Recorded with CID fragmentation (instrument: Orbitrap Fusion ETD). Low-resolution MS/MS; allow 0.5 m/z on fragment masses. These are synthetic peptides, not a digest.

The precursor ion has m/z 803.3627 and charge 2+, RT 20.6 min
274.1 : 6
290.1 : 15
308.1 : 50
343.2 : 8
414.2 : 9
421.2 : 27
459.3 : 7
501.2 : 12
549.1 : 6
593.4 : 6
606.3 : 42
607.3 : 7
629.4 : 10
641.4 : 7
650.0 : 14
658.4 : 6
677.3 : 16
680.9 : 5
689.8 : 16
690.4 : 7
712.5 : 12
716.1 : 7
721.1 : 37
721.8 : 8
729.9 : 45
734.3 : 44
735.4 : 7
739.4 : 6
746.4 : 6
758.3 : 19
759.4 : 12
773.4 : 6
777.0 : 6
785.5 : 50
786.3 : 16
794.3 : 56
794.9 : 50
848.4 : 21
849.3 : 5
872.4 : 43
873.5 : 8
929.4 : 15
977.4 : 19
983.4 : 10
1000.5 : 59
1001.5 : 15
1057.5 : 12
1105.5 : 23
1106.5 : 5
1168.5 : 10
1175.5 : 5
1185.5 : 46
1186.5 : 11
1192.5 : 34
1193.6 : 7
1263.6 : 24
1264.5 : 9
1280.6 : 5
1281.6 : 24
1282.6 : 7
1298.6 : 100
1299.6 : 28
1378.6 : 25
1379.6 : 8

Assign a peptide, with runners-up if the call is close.
* NLDASKENGAGQIC[+57.0215]E, 99%

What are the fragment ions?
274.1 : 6 unknown
290.1 : 15 y2-H2O
308.1 : 50 y2
343.2 : 8 b3
414.2 : 9 b4
421.2 : 27 y3
459.3 : 7 unknown
501.2 : 12 b5
549.1 : 6 y4
593.4 : 6 b12++
606.3 : 42 y5
607.3 : 7 y5 13C
629.4 : 10 b6
641.4 : 7 unknown
650.0 : 14 b13++
658.4 : 6 unknown
677.3 : 16 y6
680.9 : 5 y13-H2O++
689.8 : 16 y13++
690.4 : 7 unknown
712.5 : 12 unknown
716.1 : 7 unknown
721.1 : 37 unknown
721.8 : 8 unknown
729.9 : 45 b14++
734.3 : 44 y7
735.4 : 7 y7 13C
739.4 : 6 unknown
746.4 : 6 y14++
758.3 : 19 b7
759.4 : 12 b7 13C
773.4 : 6 unknown
777.0 : 6 unknown
785.5 : 50 unknown
786.3 : 16 unknown
794.3 : 56 p-H2O++
794.9 : 50 unknown
848.4 : 21 y8
849.3 : 5 y8 13C
872.4 : 43 b8
873.5 : 8 b8 13C
929.4 : 15 b9
977.4 : 19 y9
983.4 : 10 b10-NH3
1000.5 : 59 b10
1001.5 : 15 b10 13C
1057.5 : 12 b11
1105.5 : 23 y10
1106.5 : 5 y10 13C
1168.5 : 10 b12-NH3
1175.5 : 5 y11-NH3
1185.5 : 46 b12
1186.5 : 11 b12 13C
1192.5 : 34 y11
1193.6 : 7 y11 13C
1263.6 : 24 y12
1264.5 : 9 y12 13C
1280.6 : 5 b13-H2O
1281.6 : 24 b13-NH3
1282.6 : 7 b13-NH3 13C
1298.6 : 100 b13
1299.6 : 28 b13 13C
1378.6 : 25 y13
1379.6 : 8 y13 13C

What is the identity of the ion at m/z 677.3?
m/z 677.3, ion y6, the last 6 residues (AGQICE), charge 1+.

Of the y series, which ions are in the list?
y2, y3, y4, y5, y6, y7, y8, y9, y10, y11, y12, y13 and y14.